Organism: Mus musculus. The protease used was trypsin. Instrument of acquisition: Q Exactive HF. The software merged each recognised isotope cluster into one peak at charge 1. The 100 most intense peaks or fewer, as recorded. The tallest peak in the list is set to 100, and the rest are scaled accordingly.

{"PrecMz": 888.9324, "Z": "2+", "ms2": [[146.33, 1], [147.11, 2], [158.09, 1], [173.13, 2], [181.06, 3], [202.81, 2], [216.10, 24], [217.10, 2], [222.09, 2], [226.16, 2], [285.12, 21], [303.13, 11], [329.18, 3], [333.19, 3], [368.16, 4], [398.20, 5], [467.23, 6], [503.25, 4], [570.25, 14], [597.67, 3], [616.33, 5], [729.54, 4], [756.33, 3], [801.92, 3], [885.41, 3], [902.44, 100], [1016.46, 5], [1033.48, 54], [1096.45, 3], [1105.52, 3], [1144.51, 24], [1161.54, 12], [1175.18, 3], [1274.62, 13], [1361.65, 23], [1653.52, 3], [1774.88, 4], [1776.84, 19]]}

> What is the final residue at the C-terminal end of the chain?
Lysine, symbol K.

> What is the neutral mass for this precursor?
Take the m/z, subtract 1.00728, multiply what remains by 2, and you get 1775.850 Da.

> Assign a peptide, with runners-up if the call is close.
SQSLSLQMPTQQDWK
Match confidence: confident

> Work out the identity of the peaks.
147.11 -> y1; 216.10 -> b2; 217.10 -> b2 M+1; 285.12 -> b3-H2O; 303.13 -> b3; 329.18 -> int. QSL; 333.19 -> y2; 398.20 -> b4-H2O; 503.25 -> b5; 570.25 -> int. PTQQD; 616.33 -> b6; 756.33 -> int. PTQQDW; 885.41 -> y7-NH3; 902.44 -> y7; 1033.48 -> y8; 1144.51 -> y9-NH3; 1161.54 -> y9; 1274.62 -> y10; 1361.65 -> y11

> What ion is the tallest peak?
m/z 902.44 is labelled y7, which refers to the last 7 residues (PTQQDWK), charge 1+.

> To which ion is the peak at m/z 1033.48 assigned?
At m/z 1033.48: y8, corresponding to the last 8 residues (MPTQQDWK), charge 1+.

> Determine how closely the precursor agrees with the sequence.
theoretical_mz=888.9329; error=-0.6 ppm.